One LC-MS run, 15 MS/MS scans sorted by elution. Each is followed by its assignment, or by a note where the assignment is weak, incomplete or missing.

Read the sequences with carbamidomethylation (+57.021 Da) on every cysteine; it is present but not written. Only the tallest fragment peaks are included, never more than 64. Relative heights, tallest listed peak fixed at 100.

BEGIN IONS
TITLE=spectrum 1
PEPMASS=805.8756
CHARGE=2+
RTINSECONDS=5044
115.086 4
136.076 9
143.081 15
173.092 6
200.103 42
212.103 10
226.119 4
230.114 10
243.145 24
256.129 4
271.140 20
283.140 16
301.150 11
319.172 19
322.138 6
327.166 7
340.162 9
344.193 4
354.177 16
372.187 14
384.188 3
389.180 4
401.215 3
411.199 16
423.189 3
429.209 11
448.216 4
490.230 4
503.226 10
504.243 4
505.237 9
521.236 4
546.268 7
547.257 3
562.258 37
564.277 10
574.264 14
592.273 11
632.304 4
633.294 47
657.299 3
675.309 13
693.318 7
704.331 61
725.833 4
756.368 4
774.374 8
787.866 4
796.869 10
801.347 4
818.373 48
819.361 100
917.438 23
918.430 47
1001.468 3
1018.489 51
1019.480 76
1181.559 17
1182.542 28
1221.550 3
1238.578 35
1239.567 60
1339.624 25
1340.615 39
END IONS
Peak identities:
319.172 → y(3) +GSR
448.216 → y(4) +E
505.237 → y(5) +G
562.258 → y(6) +G
633.294 → y(7) +A
704.331 → y(8) +A
819.361 → y(9) +N[+0.9840]
918.430 → y(10) +V
1019.480 → y(11) +T
1182.542 → y(12) +Y
1239.567 → y(13) +G
1340.615 → y(14) +T
143.081 → b(2) +AA
200.103 → b(3) +G
271.140 → b(4) +A
372.187 → b(5) +T
429.209 → b(6) +G
592.273 → b(7) +Y
693.318 → b(8) +T
801.347 → y(9)-H2O
1001.468 → y(11)-H2O
1221.550 → y(13)-H2O
725.833 → y(16)-H2O²⁺
354.177 → b(5)-H2O
411.199 → b(6)-H2O
574.264 → b(7)-H2O
675.309 → b(8)-H2O
774.374 → b(9)-H2O
115.086 → a(2)
243.145 → a(4)
344.193 → a(5)
401.215 → a(6)
564.277 → a(7)
796.869 → precursor-H2O²⁺
173.092 → int. AT
212.103 → int. GAT-H2O
230.114 → int. GAT
301.150 → int. AGAT
322.138 → int. TGY
423.189 → int. TGYT
136.076 → imm Y
Interpretation: AAGATGYTVN[+0.9840]AAGGEGSR
Probability: 80%
Next best: AAGATGYTVNAAGGEGSR with an M+1 precursor (confidence 15%)
The extra dalton could be deamidation or an isotope peak.

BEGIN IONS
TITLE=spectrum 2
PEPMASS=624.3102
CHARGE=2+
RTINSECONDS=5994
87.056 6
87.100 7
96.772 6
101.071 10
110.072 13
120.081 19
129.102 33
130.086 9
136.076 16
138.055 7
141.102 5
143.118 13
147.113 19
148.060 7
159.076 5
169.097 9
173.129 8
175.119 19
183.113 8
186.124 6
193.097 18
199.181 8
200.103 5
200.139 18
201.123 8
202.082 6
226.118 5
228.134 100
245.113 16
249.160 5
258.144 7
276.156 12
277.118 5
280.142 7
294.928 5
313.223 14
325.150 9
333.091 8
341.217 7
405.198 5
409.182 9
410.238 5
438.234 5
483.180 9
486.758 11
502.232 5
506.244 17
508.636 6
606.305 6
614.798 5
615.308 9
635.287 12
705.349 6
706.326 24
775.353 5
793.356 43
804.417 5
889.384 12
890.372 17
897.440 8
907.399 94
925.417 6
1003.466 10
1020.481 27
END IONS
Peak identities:
147.113 → y(1) +K
276.156 → y(2) +E
405.198 → y(3) +E
506.244 → y(4) +T
635.287 → y(5) +E
706.326 → y(6) +A
793.356 → y(7) +S
907.399 → y(8) +N
1020.481 → y(9) +L
228.134 → b(3) +GGL
341.217 → b(4) +L
129.102 → y(1)-H2O
130.086 → y(1)-NH3
258.144 → y(2)-H2O
775.353 → y(7)-H2O
889.384 → y(8)-H2O
890.372 → y(8)-NH3
1003.466 → y(9)-NH3
502.232 → y(9)-NH3²⁺
438.234 → b(5)-NH3
87.056 → a(2)
200.139 → a(3)
313.223 → a(4)
615.308 → precursor-H2O²⁺
159.076 → int. SA
202.082 → int. NS
Interpretation: GGLLNSAETEEK
Probability: 99%
Calculated monoisotopic mass: 1246.6041 Da; Intensity explained: 61%

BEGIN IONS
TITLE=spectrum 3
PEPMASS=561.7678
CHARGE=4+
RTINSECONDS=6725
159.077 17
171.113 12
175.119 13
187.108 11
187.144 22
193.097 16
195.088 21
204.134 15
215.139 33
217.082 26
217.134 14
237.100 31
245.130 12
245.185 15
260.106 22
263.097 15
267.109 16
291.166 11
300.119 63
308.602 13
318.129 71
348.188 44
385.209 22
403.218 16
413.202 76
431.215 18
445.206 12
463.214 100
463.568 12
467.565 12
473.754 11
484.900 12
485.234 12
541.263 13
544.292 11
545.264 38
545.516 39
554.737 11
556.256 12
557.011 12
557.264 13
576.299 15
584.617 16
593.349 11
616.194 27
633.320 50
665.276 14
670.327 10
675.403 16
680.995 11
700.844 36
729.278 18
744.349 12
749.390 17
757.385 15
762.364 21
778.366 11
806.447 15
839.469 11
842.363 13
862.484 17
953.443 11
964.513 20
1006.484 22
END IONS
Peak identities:
204.134 → y(2) +GK
291.166 → y(3) +S
348.188 → y(4) +G
463.214 → y(5) +N[+0.9840]
576.299 → y(6) +I
633.320 → y(7) +G
762.364 → y(8) +E
1006.484 → y(10) +PF
700.844 → y(13)²⁺ +HEK
467.565 → y(13)³⁺
757.385 → y(14)²⁺ +L
195.088 → b(2) +HG
616.194 → b(5) +M[+15.9949]NC
308.602 → b(5)²⁺
729.278 → b(6) +L
842.363 → b(7) +L
554.737 → b(9)²⁺ +HE
445.206 → b(11)³⁺ +KP
556.256 → b(14)³⁺ +FEG
187.108 → y(2)-NH3
744.349 → y(8)-H2O
778.366 → b(7)-CH4SO
545.264 → precursor-CH4SO⁴⁺
557.011 → precursor-NH3⁴⁺
545.516 → precursor-CH4SO⁴⁺ isotope
557.264 → precursor-NH3⁴⁺ isotope
Interpretation: HGM[+15.9949]NCLLHEKPFEGIN[+0.9840]GSGK with an M+2 precursor
Probability: 90%
Calculated monoisotopic mass: 2241.0307 Da; Intensity explained: 44%

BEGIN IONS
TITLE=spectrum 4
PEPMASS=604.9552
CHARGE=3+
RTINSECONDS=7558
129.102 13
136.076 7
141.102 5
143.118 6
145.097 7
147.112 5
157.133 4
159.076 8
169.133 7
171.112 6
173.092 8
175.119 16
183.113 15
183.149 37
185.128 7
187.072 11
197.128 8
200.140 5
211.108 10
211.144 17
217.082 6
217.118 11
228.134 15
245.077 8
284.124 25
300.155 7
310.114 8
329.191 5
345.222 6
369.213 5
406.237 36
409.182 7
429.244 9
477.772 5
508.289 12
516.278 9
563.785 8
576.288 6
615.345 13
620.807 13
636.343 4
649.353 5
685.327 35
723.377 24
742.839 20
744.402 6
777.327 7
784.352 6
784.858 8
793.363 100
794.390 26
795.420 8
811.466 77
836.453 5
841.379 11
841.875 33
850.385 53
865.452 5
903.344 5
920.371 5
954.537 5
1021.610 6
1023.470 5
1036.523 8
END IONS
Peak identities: none made
Interpretation: none found

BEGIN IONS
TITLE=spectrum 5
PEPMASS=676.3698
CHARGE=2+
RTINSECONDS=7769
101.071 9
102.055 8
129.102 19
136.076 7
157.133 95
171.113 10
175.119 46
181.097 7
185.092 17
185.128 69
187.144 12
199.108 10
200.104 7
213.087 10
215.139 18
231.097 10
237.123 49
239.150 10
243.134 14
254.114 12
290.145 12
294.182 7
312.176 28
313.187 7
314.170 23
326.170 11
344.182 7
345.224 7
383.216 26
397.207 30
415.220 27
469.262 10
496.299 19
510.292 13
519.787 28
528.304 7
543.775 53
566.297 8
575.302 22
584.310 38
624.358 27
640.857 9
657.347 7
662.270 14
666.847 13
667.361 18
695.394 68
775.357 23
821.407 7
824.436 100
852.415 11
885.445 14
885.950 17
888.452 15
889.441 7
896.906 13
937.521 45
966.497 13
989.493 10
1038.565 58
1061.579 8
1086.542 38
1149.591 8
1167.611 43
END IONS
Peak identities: none made
Interpretation: unknown

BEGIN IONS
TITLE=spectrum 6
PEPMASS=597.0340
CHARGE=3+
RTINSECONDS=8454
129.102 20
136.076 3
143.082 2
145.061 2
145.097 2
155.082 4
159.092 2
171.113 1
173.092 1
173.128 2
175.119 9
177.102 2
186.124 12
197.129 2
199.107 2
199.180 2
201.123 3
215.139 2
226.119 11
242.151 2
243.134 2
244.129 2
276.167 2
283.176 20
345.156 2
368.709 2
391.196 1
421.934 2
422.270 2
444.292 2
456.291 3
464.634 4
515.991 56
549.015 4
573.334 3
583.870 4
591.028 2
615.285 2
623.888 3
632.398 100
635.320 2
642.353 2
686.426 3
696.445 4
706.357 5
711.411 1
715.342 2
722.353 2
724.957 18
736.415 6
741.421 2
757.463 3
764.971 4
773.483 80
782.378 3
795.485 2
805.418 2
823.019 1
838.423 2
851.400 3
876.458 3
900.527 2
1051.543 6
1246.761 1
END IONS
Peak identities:
175.119 → y(1) +R
583.870 → y(11)²⁺
632.398 → y(12)²⁺ +P
696.445 → y(13)²⁺ +K
724.957 → y(14)²⁺ +G
773.483 → y(15)²⁺ +P
515.991 → y(15)³⁺
823.019 → y(16)²⁺ +V
549.015 → y(16)³⁺
145.061 → b(2) +GS
244.129 → b(3) +V
795.485 → y(7)-NH3
1246.761 → y(12)-NH3
623.888 → y(12)-NH3²⁺
764.971 → y(15)-NH3²⁺
226.119 → b(3)-H2O
591.028 → precursor-H2O³⁺
155.082 → int. PG
171.113 → int. AV
173.128 → int. LS-CO
186.124 → int. GK
197.129 → int. VP
201.123 → int. LS
242.151 → int. GAL
283.176 → int. PGK
Interpretation: GSVPGKPGALLSIR[+14.0157]PAVR
Probability: 35%

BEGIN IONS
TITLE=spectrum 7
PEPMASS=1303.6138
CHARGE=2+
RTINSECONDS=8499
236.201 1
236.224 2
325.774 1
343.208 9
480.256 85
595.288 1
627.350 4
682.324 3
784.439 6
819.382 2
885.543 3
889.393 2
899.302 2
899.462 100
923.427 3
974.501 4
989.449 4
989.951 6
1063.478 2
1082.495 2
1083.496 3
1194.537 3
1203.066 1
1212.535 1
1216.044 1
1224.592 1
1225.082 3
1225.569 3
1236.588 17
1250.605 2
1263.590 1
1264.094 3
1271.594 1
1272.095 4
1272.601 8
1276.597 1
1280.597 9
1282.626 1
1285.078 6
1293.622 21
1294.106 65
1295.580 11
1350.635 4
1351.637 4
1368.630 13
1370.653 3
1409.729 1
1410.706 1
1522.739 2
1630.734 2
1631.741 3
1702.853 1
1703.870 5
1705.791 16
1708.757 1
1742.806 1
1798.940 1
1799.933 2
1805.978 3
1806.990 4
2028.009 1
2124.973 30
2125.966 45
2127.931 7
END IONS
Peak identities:
480.256 → y(4)
595.288 → y(5) +D
682.324 → y(6) +S
819.382 → y(7) +H
1083.496 → y(9) +TY
1212.535 → y(10) +E
1368.630 → y(11) +R
1630.734 → y(13) +FD
989.449 → y(16)²⁺ +AFE
1203.066 → y(20)²⁺
627.350 → b(6)
974.501 → b(9) +AFE
1236.588 → b(11) +FD
2124.973 → b(18)
1194.537 → y(10)-H2O
1350.635 → y(11)-H2O
1082.495 → b(19)-H2O²⁺
1293.622 → precursor-H2O²⁺
1294.106 → precursor-NH3²⁺
989.951 → y(16)²⁺ isotope
1351.637 → y(11)-H2O isotope
1631.741 → y(13) isotope
2125.966 → b(18) isotope
Interpretation: KAQLGEAFEFDRETYHSDGTFR with an M+2 precursor
Probability: 90%
Calculated monoisotopic mass: 2603.2041 Da; Intensity explained: 58%

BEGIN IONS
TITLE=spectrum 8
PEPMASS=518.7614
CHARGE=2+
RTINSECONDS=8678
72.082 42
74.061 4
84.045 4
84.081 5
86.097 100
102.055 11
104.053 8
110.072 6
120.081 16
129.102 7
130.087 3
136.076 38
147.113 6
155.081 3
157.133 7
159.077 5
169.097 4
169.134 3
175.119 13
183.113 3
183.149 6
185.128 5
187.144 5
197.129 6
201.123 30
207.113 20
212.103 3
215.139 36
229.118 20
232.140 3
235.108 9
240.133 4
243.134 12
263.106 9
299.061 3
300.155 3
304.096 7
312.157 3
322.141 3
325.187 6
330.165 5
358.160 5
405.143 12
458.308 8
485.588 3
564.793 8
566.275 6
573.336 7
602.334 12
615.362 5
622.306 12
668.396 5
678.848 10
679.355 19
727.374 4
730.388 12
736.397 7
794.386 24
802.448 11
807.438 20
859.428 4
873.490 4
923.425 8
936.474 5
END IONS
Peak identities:
263.106 → y(2) +PM[+15.9949]
566.275 → y(4) +RF
679.355 → y(5) +I
794.386 → y(6) +D
923.425 → y(7) +E
243.134 → b(2) +LE
358.160 → b(3) +D
615.362 → y(5)-CH4SO
730.388 → y(6)-CH4SO
859.428 → y(7)-CH4SO
215.139 → a(2)
330.165 → a(3)
84.045 → imm E-H2O
86.097 → imm L/I
102.055 → imm E
104.053 → imm M
120.081 → imm F
Interpretation: LEDIRFPM[+15.9949]
Probability: 60%
Next best: LEDIRFP[+15.9949]M (confidence 10%)
The doubt is over which residue is modified.

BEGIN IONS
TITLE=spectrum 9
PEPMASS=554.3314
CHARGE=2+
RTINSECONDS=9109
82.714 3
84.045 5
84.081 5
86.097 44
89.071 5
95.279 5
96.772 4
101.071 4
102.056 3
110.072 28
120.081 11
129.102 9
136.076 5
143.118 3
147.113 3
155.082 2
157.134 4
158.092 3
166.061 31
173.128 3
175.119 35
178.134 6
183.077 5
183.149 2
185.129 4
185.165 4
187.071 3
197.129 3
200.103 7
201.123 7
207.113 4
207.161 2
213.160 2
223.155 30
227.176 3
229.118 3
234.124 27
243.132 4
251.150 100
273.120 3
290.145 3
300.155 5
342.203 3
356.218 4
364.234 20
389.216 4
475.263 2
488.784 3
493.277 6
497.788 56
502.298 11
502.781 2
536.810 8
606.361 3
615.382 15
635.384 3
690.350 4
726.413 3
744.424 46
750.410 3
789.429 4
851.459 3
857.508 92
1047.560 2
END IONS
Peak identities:
175.119 → y(1) +R
290.145 → y(2) +D
389.216 → y(3) +V
502.298 → y(4) +L
615.382 → y(5) +I
744.424 → y(6) +E
857.508 → y(7) +L
497.788 → y(8)²⁺ +H
251.150 → b(2) +LH
364.234 → b(3) +L
493.277 → b(4) +E
606.361 → b(5) +I
158.092 → y(1)-NH3
273.120 → y(2)-NH3
726.413 → y(6)-H2O
488.784 → y(8)-H2O²⁺
475.263 → b(4)-H2O
223.155 → a(2)
185.165 → int. LV-CO
213.160 → int. LV
227.176 → int. IL
243.132 → int. LE
356.218 → int. LEI
84.045 → imm E-H2O
86.097 → imm L/I
102.056 → imm E
110.072 → imm H
Interpretation: LHLEILVDR
Probability: 99%
Calculated monoisotopic mass: 1106.6448 Da; Intensity explained: 72%

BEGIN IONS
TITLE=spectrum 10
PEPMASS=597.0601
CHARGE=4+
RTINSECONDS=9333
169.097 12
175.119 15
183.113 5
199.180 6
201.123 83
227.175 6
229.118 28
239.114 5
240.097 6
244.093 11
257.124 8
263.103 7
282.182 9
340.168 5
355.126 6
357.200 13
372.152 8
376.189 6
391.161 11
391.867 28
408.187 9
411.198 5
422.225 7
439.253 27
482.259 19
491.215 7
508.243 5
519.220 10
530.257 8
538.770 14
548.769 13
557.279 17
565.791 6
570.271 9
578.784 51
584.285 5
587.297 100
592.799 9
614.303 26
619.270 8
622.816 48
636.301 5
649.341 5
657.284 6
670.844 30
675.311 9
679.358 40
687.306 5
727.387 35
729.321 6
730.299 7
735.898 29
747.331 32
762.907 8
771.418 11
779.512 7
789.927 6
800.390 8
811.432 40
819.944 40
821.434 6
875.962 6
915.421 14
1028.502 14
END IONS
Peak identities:
175.119 → y(1) +R
747.331 → y(6)
915.421 → y(8) +PA
1028.502 → y(9) +L
578.784 → y(10)²⁺ +Q
614.303 → y(11)²⁺ +A
670.844 → y(12)²⁺ +L
679.358 → b(12)²⁺
735.898 → b(13)²⁺ +L
819.944 → b(15)²⁺ +PA
729.321 → y(6)-H2O
570.271 → y(10)-NH3²⁺
727.387 → b(13)-NH3²⁺
811.432 → b(15)-NH3²⁺
592.799 → precursor-NH3⁴⁺
Interpretation: SFFGRLPPE[+14.0157]LAQLPAVDWGDR
Probability: 20%
Next best: SFFGR[+14.0157]LPPELAQLPAVDWGDR (confidence 15%)
The doubt is over which residue is modified.

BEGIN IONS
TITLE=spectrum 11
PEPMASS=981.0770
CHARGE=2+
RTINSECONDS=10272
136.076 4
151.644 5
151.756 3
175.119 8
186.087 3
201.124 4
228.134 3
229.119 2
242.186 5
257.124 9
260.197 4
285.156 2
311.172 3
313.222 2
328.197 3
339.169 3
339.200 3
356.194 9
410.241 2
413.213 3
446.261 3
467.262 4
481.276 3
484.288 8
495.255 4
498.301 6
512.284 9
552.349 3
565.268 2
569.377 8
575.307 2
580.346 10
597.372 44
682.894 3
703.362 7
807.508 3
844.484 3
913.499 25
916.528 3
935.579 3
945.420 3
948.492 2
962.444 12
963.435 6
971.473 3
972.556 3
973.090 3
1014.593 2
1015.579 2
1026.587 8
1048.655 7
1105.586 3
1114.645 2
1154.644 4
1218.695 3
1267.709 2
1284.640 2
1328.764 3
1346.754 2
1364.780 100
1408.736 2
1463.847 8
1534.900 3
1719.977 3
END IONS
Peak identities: none made
Interpretation: none found

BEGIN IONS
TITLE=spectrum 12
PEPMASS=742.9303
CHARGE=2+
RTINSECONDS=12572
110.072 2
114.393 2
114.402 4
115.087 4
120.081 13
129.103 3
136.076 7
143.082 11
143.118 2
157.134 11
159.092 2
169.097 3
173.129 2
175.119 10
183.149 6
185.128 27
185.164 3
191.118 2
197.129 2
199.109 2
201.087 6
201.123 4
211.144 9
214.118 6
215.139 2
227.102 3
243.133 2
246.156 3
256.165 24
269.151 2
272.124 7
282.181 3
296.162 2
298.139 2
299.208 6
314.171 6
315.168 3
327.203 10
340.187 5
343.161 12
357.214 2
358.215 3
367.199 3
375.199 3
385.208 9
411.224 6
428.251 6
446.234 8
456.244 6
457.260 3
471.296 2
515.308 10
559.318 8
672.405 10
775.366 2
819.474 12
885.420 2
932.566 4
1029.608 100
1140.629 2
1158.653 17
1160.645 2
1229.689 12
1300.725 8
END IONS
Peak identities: none made
Interpretation: no confident match

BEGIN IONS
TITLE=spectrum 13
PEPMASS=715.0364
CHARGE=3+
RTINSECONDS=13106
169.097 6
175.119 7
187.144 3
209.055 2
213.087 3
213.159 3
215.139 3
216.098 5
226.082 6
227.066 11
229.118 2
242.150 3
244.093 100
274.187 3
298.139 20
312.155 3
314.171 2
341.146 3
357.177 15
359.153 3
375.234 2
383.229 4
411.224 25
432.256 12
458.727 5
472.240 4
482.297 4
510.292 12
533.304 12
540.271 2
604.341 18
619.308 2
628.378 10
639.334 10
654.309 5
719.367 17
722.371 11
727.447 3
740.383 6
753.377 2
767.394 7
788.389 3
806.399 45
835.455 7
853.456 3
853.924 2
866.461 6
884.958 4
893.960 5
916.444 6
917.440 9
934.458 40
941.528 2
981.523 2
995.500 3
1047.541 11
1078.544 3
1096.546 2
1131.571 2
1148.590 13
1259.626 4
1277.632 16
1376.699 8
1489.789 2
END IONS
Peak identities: none made
Interpretation: unknown

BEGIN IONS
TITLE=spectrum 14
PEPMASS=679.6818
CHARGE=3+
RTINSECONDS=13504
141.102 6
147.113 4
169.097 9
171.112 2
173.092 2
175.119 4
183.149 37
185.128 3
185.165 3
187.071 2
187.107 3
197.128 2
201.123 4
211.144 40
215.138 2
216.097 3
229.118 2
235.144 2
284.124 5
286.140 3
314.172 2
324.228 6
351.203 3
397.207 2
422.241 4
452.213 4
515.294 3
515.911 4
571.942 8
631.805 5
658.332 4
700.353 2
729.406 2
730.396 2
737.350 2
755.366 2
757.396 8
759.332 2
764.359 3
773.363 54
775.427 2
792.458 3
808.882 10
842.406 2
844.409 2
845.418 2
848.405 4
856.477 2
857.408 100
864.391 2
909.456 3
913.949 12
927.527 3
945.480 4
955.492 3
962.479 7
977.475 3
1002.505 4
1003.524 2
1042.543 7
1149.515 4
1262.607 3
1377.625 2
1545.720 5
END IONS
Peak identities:
147.113 → y(1) +K
351.203 → y(3) +GF
422.241 → y(4) +A
864.391 → y(8)
977.475 → y(9) +L
1149.515 → y(11) +GD
1262.607 → y(12) +L
631.805 → y(12)²⁺
1377.625 → y(13) +D
1545.720 → y(15) +PA
773.363 → y(15)²⁺
808.882 → y(16)²⁺ +A
857.408 → y(17)²⁺ +P
571.942 → y(17)³⁺
913.949 → y(18)²⁺ +I
962.479 → y(19)²⁺ +P
211.144 → b(2) +IP
324.228 → b(3) +I
775.427 → b(8)
764.359 → y(15)-H2O²⁺
848.405 → y(17)-H2O²⁺
927.527 → b(10)-H2O
183.149 → a(2)
141.102 → int. PA-CO
169.097 → int. PA
171.112 → int. LG
187.071 → int. AD
201.123 → int. LS
229.118 → int. DL
284.124 → int. PAD
286.140 → int. DLG
397.207 → int. PADL
452.213 → int. PAPAD
Interpretation: IPIPAPADLGDLSGFEAGFK, carrying a sodium ion in place of a proton (+21.982 Da) at an undetermined site
Probability: 90%

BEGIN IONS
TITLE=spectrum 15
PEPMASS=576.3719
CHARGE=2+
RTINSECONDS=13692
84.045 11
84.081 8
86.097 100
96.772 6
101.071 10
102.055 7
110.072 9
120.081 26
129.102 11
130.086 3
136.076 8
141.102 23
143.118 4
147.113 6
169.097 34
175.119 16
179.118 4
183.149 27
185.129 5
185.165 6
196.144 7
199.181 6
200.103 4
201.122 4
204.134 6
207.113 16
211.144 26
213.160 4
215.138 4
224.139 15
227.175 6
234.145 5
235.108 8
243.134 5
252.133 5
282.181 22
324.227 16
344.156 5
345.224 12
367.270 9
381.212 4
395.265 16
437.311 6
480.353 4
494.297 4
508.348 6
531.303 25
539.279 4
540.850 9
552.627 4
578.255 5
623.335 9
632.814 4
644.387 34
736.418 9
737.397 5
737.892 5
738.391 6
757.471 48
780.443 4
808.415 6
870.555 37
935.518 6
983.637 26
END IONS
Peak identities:
175.119 → y(1) +R
345.224 → y(3) +GI
531.303 → y(4) +W
644.387 → y(5) +L
757.471 → y(6) +L
870.555 → y(7) +L
983.637 → y(8) +L
540.850 → y(9)²⁺ +P
169.097 → b(2) +AP
282.181 → b(3) +L
395.265 → b(4) +L
508.348 → b(5) +L
141.102 → a(2)
367.270 → a(4)
480.353 → a(5)
183.149 → int. PL-CO
199.181 → int. LL-CO
211.144 → int. PL
227.175 → int. LL
324.227 → int. PLL
437.311 → int. PLLL
86.097 → imm L/I
Interpretation: APLLLLWGIR
Probability: 99%
Calculated monoisotopic mass: 1150.7226 Da; Intensity explained: 64%

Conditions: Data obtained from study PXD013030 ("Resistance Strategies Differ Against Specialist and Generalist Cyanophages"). The digestion used trypsin. The peptide ions were fragmented by HCD; the mass spectrometer was Q Exactive.